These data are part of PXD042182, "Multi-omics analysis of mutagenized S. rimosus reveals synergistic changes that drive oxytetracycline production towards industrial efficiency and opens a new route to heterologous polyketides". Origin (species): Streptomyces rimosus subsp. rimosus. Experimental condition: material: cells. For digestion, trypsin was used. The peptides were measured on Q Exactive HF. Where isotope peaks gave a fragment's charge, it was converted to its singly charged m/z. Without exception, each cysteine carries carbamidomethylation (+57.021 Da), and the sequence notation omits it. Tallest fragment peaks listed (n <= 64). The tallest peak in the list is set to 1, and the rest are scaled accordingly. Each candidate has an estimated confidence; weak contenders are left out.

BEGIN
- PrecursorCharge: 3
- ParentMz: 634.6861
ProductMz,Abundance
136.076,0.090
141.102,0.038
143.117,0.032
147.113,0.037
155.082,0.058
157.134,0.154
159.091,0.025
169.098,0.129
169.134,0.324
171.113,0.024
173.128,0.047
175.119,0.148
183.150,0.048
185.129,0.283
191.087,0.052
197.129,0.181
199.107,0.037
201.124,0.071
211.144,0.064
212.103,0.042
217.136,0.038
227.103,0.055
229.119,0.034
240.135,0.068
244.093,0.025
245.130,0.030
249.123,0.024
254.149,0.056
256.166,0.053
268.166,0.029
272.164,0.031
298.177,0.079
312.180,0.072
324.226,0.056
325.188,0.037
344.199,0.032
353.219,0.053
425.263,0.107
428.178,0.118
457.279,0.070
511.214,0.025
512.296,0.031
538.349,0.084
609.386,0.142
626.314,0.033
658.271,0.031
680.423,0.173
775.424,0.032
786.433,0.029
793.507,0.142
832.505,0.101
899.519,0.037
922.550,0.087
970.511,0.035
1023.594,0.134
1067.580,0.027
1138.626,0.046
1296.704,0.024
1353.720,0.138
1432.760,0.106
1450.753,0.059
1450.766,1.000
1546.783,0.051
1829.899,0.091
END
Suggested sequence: LAAPVPGGTDTELAALLHR
Confidence in the match: confident, 99%
Modifications: none; Error: -0.3 ppm; Matched intensity: 72%; Cleavages seen: 16 of 18; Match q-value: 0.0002; From protein: Aminoglycoside phosphotransferase (SRIMR7_05070, A0ABY3YU18); Residues: 159-177
Interpreted peaks: 141.102: AP-CO internal | 155.082: PG internal | 157.134: a2 | 169.098: AP internal | 169.134: PV-CO internal | 175.119: y1 | 185.129: b2 | 197.129: PV internal | 212.103: PGG internal | 240.135: AAP internal | 254.149: VPG internal | 256.166: b3 | 268.166: APV internal | 312.180: y2 | 353.219: b4 | 425.263: y3 | 428.178: PGGTD internal | 512.296: y9++ | 538.349: y4 | 609.386: y5 | 680.423: y6 | 775.424: y15++ | 793.507: y7 | 922.550: y8 | 1023.594: y9 | 1138.626: y10 | 1296.704: y12 | 1353.720: y13 | 1432.760: y14-H2O | 1450.766: y14